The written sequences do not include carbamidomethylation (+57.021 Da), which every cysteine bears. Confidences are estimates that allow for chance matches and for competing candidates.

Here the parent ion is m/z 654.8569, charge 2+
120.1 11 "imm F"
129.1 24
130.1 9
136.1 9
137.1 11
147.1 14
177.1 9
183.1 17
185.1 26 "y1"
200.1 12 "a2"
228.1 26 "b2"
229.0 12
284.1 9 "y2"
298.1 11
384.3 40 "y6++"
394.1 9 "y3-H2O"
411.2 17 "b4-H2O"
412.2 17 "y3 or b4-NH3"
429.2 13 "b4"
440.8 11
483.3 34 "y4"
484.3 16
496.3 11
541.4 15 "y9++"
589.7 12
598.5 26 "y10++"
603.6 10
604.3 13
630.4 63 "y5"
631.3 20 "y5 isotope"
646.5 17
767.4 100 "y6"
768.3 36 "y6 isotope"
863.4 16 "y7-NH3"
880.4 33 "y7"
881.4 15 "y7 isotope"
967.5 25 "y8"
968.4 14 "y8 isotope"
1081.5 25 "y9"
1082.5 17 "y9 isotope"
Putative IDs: {"LNNSLHFAQVR(+10.01)": 0.99}
PTMs: a heavy SILAC label on R11 | Elemental formula: C51[13C]6H91N15[15N]4O16 | Calculated mass: 1307.6974 Da | Precursor error: +1.4 ppm | Bonds covered: 9 of 10 | Protein's organism: Homo sapiens | Precursor neutral mass: 1307.699 Da

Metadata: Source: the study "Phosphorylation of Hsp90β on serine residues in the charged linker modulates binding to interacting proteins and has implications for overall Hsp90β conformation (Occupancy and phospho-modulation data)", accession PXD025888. The sample comes from Homo sapiens. Note that the instrument was Orbitrap Fusion. MS2 resolution: low (0.5 m/z tolerance).